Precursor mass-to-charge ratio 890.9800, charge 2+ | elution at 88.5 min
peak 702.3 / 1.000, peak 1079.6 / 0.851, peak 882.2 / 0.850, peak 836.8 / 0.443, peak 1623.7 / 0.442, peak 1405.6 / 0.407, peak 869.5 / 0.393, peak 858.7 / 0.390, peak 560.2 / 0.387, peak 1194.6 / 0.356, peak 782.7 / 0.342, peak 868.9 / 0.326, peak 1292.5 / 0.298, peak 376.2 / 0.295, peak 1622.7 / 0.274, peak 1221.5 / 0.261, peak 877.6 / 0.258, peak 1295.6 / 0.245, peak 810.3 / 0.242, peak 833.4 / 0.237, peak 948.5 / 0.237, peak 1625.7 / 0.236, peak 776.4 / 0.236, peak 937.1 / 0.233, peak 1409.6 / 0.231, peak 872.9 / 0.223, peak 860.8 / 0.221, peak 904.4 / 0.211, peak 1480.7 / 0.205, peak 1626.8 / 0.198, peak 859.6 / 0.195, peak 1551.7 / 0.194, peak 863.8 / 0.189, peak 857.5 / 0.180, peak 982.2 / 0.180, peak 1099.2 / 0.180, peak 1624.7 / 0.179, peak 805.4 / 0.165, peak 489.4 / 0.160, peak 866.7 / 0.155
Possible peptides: {"(+229.16)-AANTDMATSEALK(+229.16)": "99%"}
Mods: a TMT 6/10/11-plex tag on the N-terminus and a TMT 6/10/11-plex tag on K13 | Molecular formula: C69[13C]8H131N17[15N]2O26S | Calculated mass: 1779.9442 Da | Error: +0.7 ppm | Share of listed intensity explained: 56% | Bonds covered: 11 of 12 | Source protein: Dynamin-1-like protein (Dnm1l, Q8K1M6) | Position in protein: 186-198 | Taxon: Mus musculus | Precursor neutral mass: 1779.945 Da | Peptide ends: one end was not made by the enzyme | Residues whose order the peaks leave open: S9-E10
Interpreted peaks: 376.2 y1, 489.4 y2, 560.2 y3, 776.4 y5, 877.6 y6, 948.5 y7, 1079.6 y8, 1194.6 y9, 1295.6 y10, 1409.6 y11, 1480.7 y12, 702.3 b5, 833.4 b6, 904.4 b7, 1221.5 b10, 1292.5 b11, 1405.6 b12, 805.4 a6, 882.2 precursor-H2O 2+

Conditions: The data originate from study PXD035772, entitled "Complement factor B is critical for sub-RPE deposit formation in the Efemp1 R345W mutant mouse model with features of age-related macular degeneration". The sample was prepared from Mus musculus. The sample was digested using trypsin. Fragmentation by CID; spectra measured on Orbitrap Fusion Lumos. Fragment tolerance: 0.5 m/z.